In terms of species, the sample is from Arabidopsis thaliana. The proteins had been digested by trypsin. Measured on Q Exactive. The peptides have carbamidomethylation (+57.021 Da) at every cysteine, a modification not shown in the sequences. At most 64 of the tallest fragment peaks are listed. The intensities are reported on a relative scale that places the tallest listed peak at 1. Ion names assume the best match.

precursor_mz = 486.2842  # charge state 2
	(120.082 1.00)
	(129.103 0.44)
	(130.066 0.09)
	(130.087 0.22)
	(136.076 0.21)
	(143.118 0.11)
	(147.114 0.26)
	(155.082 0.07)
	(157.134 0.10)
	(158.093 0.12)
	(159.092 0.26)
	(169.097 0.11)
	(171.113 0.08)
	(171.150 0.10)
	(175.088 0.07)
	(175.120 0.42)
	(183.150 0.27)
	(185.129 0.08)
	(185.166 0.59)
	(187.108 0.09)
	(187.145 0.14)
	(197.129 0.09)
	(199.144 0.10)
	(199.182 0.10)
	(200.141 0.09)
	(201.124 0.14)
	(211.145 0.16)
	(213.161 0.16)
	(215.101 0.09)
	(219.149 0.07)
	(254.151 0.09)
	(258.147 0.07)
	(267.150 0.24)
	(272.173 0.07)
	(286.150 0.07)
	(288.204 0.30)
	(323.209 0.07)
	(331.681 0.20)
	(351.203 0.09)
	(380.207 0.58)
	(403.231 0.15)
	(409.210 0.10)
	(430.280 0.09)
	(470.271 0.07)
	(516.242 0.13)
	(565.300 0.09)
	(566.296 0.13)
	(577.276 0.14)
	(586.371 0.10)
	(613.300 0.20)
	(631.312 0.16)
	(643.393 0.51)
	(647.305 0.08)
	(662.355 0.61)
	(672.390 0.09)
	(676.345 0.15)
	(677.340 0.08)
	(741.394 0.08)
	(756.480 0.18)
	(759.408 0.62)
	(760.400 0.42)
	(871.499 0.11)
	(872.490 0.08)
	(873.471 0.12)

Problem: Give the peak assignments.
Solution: 120.082 [imm F]; 129.103 [y1-H2O]; 130.087 [y1-NH3]; 147.114 [y1]; 185.166 [a2]; 213.161 [b2]; 254.151 [internal PGV]; 331.681 [y6²⁺]; 351.203 [internal PPGV]; 380.207 [y7²⁺]; 409.210 [y3]; 565.300 [y5]; 613.300 [internal PPGVFD]; 662.355 [y6]; 741.394 [y7-H2O]; 759.408 [y7]; 872.490 [y8]

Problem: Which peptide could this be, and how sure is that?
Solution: {"VLPPGVFDK": "near certain"}

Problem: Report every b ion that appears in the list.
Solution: b2.

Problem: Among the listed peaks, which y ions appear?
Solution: y1, y3, y5, y6, y7 and y8.

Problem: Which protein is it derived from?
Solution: UDP-glycosyltransferase 71C5 (UGT71C5, Q9FE68), residues 194 to 202 (not unique: other genes encoding it, 2).

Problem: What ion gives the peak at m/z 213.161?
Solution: That's b2 at m/z 213.161, in other words the first 2 residues (VL), charge 1+.